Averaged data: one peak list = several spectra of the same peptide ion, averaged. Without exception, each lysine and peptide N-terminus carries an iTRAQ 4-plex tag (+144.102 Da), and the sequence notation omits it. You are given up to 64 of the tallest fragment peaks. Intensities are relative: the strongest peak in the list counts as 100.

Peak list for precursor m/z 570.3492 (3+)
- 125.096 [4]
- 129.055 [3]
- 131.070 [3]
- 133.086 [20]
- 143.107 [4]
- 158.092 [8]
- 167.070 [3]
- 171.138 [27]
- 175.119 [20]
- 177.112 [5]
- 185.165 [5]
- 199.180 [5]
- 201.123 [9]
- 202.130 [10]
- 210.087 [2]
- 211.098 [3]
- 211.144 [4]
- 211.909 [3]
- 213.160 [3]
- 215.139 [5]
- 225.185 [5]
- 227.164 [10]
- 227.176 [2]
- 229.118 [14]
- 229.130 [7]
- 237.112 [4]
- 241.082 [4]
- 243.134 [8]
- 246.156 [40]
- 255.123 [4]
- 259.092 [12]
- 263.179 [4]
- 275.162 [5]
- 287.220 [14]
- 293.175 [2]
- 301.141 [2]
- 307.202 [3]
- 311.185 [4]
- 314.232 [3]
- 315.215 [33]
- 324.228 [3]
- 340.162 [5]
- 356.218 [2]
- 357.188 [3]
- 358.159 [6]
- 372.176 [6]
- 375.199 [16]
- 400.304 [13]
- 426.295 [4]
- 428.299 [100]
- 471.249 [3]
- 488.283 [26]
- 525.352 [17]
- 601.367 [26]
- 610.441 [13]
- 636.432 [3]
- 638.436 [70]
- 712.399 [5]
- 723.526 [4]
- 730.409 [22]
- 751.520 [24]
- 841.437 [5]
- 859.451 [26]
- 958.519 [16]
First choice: GILPLIVEELIEAR [99%]
Modifications: only the fixed ones | Chemical formula: C76[13C]3H137N18[15N]O22
Peak identities: [(158.09, "y1-NH3+"), (175.12, "y1+"), (185.17, "internal IV-CO"), (199.18, "internal IL-CO"), (201.12, "internal VE-CO"), (202.13, "b1+"), (211.14, "internal LP"), (213.16, "internal IV"), (215.14, "internal EL-CO"), (227.18, "internal IL"), (229.12, "internal VE"), (229.13, "y2-NH3+"), (241.08, "internal EE-H2O"), (243.13, "internal EL"), (246.16, "y2+"), (259.09, "internal EE"), (287.22, "a2+"), (315.22, "b2+"), (324.23, "internal ILP"), (356.22, "internal ELI"), (357.19, "y3-H2O+"), (358.16, "internal VEE"), (372.18, "internal EEL"), (375.20, "y3+"), (400.30, "a3+"), (428.30, "b3+"), (471.25, "internal IVEE"), (488.28, "y4+"), (525.35, "b4+"), (601.37, "y5+"), (610.44, "a5+"), (638.44, "b5+"), (712.40, "y6-H2O+"), (723.53, "a6+"), (730.41, "y6+"), (751.52, "b6+"), (841.44, "y7-H2O+"), (859.45, "y7+"), (958.52, "y8+")]

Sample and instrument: The sample under study is from Plasmodium falciparum. MS/MS fragmentation: HCD.